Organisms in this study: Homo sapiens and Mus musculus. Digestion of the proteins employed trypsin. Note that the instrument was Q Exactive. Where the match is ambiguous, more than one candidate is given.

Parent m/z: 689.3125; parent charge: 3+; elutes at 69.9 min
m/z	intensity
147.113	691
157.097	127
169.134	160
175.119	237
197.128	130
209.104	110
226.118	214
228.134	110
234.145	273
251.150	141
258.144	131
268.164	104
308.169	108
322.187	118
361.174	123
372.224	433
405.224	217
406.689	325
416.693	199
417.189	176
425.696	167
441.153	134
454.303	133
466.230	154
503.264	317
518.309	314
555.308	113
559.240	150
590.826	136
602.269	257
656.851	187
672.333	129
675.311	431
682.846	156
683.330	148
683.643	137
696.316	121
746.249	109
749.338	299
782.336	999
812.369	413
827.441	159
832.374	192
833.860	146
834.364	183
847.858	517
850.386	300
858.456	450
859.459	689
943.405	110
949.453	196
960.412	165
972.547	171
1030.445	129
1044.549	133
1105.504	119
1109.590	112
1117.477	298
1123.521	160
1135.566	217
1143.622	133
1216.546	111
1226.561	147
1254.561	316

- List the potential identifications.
  MREANFTVSSMHGDMPQK [near certain]

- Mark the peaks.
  [(147.113, "y1"), (226.118, "internal PQ"), (258.144, "y2-NH3"), (372.224, "y3"), (406.689, "y7(2+)"), (416.693, "b7-H2O(2+)"), (417.189, "b3"), (425.696, "b7(2+)"), (441.153, "internal MHGD"), (466.230, "b8-H2O(2+)"), (503.264, "y4"), (559.240, "y10(2+)"), (602.269, "b5"), (675.311, "y6"), (683.643, "precursor-NH3(3+)"), (696.316, "b12(2+)"), (749.338, "b6"), (782.336, "b14(2+)"), (812.369, "y7"), (832.374, "b7-H2O"), (847.858, "b15(2+)"), (850.386, "b7"), (943.405, "y8"), (949.453, "b8"), (960.412, "b17(2+)"), (1030.445, "y9"), (1105.504, "b10-H2O"), (1117.477, "y10"), (1123.521, "b10"), (1216.546, "y11"), (1226.561, "a11"), (1254.561, "b11")]

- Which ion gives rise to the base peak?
  m/z 782.336 represents b14(2+), namely the first 14 residues (MREANFTVSSMHGD), charge 2+.

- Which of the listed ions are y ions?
  y1, y3, y4, y6, y7, y8, y9, y10 and y11.

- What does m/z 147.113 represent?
  That peak, m/z 147.113, is y1: the last residue (K), charge 1+.